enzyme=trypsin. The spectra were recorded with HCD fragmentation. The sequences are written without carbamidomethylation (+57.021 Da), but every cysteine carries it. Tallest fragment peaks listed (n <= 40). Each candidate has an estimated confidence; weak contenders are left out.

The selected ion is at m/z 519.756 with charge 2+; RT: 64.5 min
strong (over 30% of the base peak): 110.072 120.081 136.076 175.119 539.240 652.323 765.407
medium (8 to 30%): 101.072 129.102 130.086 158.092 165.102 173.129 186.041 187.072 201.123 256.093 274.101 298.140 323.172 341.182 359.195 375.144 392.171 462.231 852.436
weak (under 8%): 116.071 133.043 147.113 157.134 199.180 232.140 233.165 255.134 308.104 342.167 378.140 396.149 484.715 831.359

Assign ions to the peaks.
y1 +R at 175.119, y2 +G at 232.140, y3 +C at 392.171, y4 +F at 539.240, y5 +L at 652.323, y6 +I at 765.407, y7 +S at 852.436, b2 +AN[Deamidated] at 187.072, b3 +S at 274.101, y1-NH3 at 158.092, y3-NH3 at 375.144, b3-H2O at 256.093, internal-SI-CO at 173.129, internal-SI at 201.123, internal-FC at 308.104, Imm-F at 120.081, Imm-C(cam) at 133.043

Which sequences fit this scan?
1. AN[Deamidated]SILFCGR	99%